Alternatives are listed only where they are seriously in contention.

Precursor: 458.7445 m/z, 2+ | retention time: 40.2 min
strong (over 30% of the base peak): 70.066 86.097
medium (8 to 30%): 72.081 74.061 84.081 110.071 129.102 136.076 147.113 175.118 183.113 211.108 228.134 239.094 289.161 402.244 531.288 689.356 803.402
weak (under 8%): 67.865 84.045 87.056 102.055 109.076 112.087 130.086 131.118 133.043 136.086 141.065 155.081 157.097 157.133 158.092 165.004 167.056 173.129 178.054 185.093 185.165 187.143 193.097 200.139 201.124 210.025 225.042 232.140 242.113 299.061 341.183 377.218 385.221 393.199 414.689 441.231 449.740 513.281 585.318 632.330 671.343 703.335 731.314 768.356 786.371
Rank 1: LNGTEIGGR
Probability: 0.99
Error: -3.2 ppm
Share of listed intensity explained: 51%
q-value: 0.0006
Peak annotations: 86.097 = immonium L/I, 689.356 = y7+, 531.288 = y5+, 402.244 = y4+, 803.402 = y8+, 289.161 = y3+, 74.061 = immonium T, 175.118 = y1+, 228.134 = b2+, 211.108 = b2-NH3+, 102.055 = immonium E, 232.140 = y2+, 632.330 = y6+, 786.371 = y8-NH3+, 158.092 = y1-NH3+, 112.087 = immonium R-NH3, 200.139 = a2+, 513.281 = y5-H2O+, 449.740 = precursor-H2O++, 87.056 = immonium N, 84.045 = immonium E-H2O, 393.199 = y8-H2O++, 385.221 = y4-NH3+, 671.343 = y7-H2O+

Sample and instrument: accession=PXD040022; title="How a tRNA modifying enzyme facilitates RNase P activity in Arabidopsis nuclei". Sample species: Nicotiana benthamiana. The sample: material: leaves; extract: immunoprecipitation. Proteins were cut into peptides with trypsin. The instrument in this experiment was Q Exactive.